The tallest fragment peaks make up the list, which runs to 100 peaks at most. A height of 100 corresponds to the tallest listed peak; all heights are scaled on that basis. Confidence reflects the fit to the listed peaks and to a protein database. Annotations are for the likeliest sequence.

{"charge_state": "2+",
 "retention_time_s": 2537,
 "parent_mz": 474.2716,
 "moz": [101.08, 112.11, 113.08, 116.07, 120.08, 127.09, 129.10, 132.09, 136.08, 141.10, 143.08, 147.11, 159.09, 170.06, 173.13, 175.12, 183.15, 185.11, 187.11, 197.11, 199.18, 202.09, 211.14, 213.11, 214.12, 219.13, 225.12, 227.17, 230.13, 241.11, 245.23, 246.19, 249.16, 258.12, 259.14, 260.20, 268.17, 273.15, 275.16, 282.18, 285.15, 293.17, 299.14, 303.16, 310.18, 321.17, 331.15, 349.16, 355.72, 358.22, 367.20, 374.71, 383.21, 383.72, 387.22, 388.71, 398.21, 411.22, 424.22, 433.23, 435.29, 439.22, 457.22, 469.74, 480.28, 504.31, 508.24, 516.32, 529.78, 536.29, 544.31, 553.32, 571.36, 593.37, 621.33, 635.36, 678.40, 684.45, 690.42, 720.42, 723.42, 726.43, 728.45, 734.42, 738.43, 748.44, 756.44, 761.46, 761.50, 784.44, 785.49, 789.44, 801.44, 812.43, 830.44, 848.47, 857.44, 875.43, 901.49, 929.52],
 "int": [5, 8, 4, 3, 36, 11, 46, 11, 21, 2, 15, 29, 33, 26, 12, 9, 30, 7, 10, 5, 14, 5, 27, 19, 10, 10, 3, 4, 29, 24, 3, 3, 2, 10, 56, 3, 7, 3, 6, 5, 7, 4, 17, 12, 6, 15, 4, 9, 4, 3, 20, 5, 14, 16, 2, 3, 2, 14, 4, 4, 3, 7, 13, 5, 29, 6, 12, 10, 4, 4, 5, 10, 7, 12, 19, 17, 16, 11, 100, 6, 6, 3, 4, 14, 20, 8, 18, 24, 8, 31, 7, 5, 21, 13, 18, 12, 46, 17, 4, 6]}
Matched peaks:
147.11,y1
310.18,y2
367.20,y3
480.28,y4
593.37,y5
690.42,y6
761.46,y7
258.12,b2
801.44,b7
129.10,y1-18
230.13,a2
282.18,internal APL
544.31,internal PLLGY
136.08,imm Y
159.09,imm W
Possible peptides:
1) WAPLLGYK | almost certain, 99%
Modifications: none; Formula: C48H70N10O10; Mass error: +1.1 ppm; Share of listed intensity explained: 30%; Bonds covered: 7 of 7; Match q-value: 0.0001; Residues the ladder does not order: none

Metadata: Proteins were digested with trypsin.